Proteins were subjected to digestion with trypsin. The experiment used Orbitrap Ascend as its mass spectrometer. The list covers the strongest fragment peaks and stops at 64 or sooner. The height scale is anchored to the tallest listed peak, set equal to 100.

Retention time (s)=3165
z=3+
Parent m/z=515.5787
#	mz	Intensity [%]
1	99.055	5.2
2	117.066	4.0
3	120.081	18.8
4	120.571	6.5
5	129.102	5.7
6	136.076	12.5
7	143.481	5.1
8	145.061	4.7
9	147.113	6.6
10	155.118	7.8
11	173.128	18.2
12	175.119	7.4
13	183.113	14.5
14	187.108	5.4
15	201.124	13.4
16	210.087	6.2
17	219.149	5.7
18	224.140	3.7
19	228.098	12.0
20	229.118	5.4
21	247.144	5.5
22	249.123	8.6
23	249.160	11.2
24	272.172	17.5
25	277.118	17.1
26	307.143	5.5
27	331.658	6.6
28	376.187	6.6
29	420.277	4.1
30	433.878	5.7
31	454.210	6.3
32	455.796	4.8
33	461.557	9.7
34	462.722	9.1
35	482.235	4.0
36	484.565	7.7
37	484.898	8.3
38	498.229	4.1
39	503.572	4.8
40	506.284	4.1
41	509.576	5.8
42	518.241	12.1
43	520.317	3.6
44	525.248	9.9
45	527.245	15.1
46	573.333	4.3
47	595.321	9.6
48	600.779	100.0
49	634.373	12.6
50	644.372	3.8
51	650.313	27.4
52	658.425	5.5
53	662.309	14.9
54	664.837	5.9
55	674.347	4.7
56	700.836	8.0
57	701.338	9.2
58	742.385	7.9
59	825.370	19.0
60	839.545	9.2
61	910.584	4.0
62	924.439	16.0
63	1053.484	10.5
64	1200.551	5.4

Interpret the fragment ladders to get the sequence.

The precursor sits at m/z 515.5787 with charge 3+, so the neutral mass is 1543.714 Da.

The y series goes from the C-terminus, and its starting value is water plus a proton (19.018):
y1 147.113: +128.095 = K
y2 307.143: +160.030 = C(+57.02)
y3 454.210: +147.067 = F
y4 525.248: +71.038 = A
y5 662.309: +137.061 = H
y6 825.370: +163.061 = Y
y7 924.439: +99.069 = V
y8 1053.484: +129.045 = E
y9 1200.551: +147.067 = F
Intact peptide (MH+) less the final y ion: 344.17 = residues left unassigned

That gives [344.17]FEVYHAFC(cam)K; these steps do not settle the rest.

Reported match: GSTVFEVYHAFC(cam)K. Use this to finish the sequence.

Gap 344.17 -> GSTV (344.170)
The peptide's calculated mass is 1543.713 Da.

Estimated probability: 0.99
Fragment annotation:
147.113: y(1) +K
307.143: y(2) +C(cam)
454.210: y(3) +F
525.248: y(4) +A
662.309: y(5) +H
331.658: y(5)++
825.370: y(6) +Y
924.439: y(7) +V
462.722: y(7)++
1053.484: y(8) +E
527.245: y(8)++
1200.551: y(9) +F
600.779: y(9)++
650.313: y(10)++ +V
433.878: y(10)+++
700.836: y(11)++ +T
145.061: b(2) +GS
129.102: y(1)-H2O
518.241: y(8)-H2O++
228.098: b(3)-H2O
117.066: a(2)
509.576: precursor-H2O+++
173.128: internal TV-CO
183.113: internal TV-H2O
201.124: internal TV
219.149: internal VF-CO
229.118: internal EV
247.144: internal VF
249.123: internal FE-CO
277.118: internal FE
376.187: internal VFE
120.081: imm(F)
136.076: imm(Y)
701.338: y(11)++ 13C